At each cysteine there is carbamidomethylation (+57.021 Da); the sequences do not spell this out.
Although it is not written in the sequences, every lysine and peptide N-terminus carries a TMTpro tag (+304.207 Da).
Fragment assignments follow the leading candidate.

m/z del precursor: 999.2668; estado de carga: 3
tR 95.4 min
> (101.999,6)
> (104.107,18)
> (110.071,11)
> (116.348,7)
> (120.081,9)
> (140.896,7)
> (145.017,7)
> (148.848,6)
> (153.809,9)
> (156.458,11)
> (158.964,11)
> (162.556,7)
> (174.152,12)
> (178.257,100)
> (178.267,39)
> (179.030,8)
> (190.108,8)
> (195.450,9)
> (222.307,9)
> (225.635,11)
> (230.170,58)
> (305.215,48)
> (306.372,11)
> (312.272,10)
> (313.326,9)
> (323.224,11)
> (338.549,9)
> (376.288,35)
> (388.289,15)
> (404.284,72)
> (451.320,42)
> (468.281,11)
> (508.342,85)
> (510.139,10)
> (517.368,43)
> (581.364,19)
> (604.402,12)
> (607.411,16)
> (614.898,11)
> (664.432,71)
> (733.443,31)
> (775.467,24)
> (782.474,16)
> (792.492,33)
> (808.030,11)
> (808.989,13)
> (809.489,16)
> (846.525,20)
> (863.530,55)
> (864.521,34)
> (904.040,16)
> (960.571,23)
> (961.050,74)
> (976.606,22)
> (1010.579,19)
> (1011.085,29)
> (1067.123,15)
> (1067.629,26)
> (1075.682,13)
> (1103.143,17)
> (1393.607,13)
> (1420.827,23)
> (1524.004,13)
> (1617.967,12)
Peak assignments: 451.32 (y1), 508.34 (y2), 607.41 (y3), 664.43 (y4), 792.49 (y5), 863.53 (y6), 976.61 (y7), 1075.68 (y8), 404.28 (b1), 517.37 (b2), 604.40 (b3), 733.44 (b4), 846.53 (b5), 960.57 (b6), 782.47 (b9^2+), 961.05 (b12^2+), 1010.58 (b13^2+), 1067.12 (b14^2+), 775.47 (y5-17), 376.29 (a1), 305.22 (whole tag), 1011.09 (b13^2+ isotope), 1067.63 (b14^2+ isotope)
Peptide: VISELNGKNIEDVIAQGVGK
Confidence: probable, 90%
Precursor mass error: +8.4 ppm
Cleavages seen: 15 of 19
Observed mass: 2994.779 Da
Order not shown by the fragments: G7-N9, I10-D12

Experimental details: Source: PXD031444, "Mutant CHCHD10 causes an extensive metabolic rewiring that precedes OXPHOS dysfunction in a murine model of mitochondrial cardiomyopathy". The sample material stems from Mus musculus. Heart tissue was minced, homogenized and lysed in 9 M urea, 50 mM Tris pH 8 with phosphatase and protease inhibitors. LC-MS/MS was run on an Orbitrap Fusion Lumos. The enzyme used for digestion was trypsin. Setup: Orbitrap Fusion Lumos, HCD.